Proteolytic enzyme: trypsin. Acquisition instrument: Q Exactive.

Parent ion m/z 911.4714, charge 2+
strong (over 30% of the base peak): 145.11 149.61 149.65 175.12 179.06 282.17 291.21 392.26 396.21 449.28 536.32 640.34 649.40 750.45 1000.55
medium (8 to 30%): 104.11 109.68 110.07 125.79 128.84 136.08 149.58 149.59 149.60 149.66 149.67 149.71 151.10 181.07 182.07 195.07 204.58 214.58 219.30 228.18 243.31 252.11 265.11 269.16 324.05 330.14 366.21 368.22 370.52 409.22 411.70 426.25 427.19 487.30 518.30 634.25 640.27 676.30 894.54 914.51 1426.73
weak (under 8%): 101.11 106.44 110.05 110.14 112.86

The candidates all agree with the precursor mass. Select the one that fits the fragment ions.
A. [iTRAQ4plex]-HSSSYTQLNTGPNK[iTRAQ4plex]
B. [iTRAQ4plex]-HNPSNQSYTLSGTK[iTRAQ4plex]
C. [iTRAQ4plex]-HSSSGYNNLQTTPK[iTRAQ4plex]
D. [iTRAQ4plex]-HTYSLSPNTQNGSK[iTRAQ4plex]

Candidate B. Series b and y, matched ions: 3 for A, 10 for B, 3 for C and 2 for D.

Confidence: 99%
Peak assignments: 536.32 [y4] | 291.21 [y1] | 449.28 [y3] | 396.21 [b2] | 145.11 [intact tag] | 282.17 [b1] | 649.40 [y5] | 750.45 [y6] | 392.26 [y2] | 1000.55 [y8] | 1426.73 [y12] | 330.14 [internal SNQ] | 518.30 [y4-H2O] | 427.19 [internal PSNQ] | 368.22 [a2] | 110.07 [Imm-H] | 136.08 [Imm-Y]